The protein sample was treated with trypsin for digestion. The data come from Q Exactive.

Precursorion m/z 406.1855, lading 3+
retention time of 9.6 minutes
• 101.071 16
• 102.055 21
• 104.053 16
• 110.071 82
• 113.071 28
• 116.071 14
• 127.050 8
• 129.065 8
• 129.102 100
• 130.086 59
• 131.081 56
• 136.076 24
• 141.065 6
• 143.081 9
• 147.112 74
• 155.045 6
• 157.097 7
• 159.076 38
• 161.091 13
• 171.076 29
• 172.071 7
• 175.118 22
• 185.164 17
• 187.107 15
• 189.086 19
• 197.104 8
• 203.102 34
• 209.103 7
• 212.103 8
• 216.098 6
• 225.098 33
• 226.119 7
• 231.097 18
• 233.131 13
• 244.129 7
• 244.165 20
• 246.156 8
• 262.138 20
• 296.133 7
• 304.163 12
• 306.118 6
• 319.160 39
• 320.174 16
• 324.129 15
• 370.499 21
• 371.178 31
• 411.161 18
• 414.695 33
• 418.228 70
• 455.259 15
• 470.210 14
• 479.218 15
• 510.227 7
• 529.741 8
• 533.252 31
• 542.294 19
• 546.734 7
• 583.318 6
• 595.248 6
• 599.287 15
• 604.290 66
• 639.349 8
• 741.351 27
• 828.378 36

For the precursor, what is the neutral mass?
First m/z − 1.00728, then × 3: 1215.535 Da.

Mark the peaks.
y1+ = 147.11; y2+ = 262.14; y3+ = 319.16; y4+ = 418.23; y5+ = 533.25; y6+ = 604.29; y7+ = 741.35; y7++ = 371.18; y8+ = 828.38; y8++ = 414.70; y9++ = 479.22; y10++ = 529.74; b2+ = 159.08; y1-H2O+ = 129.10; y1-NH3+ = 130.09; y2-H2O+ = 244.13; y9-H2O++ = 470.21; b2-H2O+ = 141.07; b6-H2O+ = 595.25; a2+ = 131.08; VG internal = 157.10; ST-CO internal = 161.09; ST-H2O internal = 171.08; ST internal = 189.09; SH-CO internal = 197.10; TE-CO internal = 203.10; HA internal = 209.10; SH internal = 225.10; TE internal = 231.10; SHA internal = 296.13; HAD internal = 324.13; SHAD internal = 411.16; imm E = 102.06; imm H = 110.07

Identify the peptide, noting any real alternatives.
ASTESHADVGDK
Probability correct: 0.99

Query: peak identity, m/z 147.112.
The annotation at m/z 147.112 is y1+, which stands for the last residue (K), charge 1+.

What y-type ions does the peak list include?
y1, y2, y3, y4, y5, y6, y7, y8, y9 and y10.